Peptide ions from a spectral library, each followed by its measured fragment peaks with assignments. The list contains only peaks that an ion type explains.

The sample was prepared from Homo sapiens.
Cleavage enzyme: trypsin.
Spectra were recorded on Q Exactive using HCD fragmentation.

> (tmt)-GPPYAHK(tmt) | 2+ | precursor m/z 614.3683
{110.072, 9} Imm-H
{136.076, 2} Imm-Y
{230.171, 100} whole tag
{259.198, 8} a1
{287.192, 24} b1
{358.178, 2} internal PPY
{376.276, 33} y1
{384.246, 6} b2
{422.747, 9} y5^2+
{429.217, 2} internal PPYA
{471.272, 10} y6^2+
{513.335, 27} y2
{584.374, 9} y3
{616.364, 9} a4
{644.362, 12} b4
{687.401, 8} a5
{715.395, 10} b5
{747.436, 7} y4
{844.491, 12} y5
{852.458, 9} b6
{941.546, 19} y6
Probability: 99%

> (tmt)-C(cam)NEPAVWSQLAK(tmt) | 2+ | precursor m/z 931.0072
{159.092, 5} Imm-W
{169.098, 4} internal PA
{230.171, 100} whole tag
{362.207, 8} a1
{376.276, 42} y1
{390.201, 13} b1
{429.302, 6} y2-H2O
{447.314, 21} y2
{476.252, 5} a2
{504.245, 13} b2
{560.399, 11} y3
{605.291, 26} a3
{633.287, 39} b3
{688.457, 5} y4
{730.342, 5} b4
{773.384, 7} a5
{775.488, 17} y5
{801.374, 19} b5
{872.448, 9} a6
{900.444, 23} b6
{922.005, 4} precursor-H2O^2+
{922.493, 6} precursor-NH3^2+
{961.568, 20} y6
{1060.637, 7} y7
{1086.522, 9} b7
{1173.549, 5} b8
{1228.729, 19} y9
{1301.608, 5} b9
Probability: 99%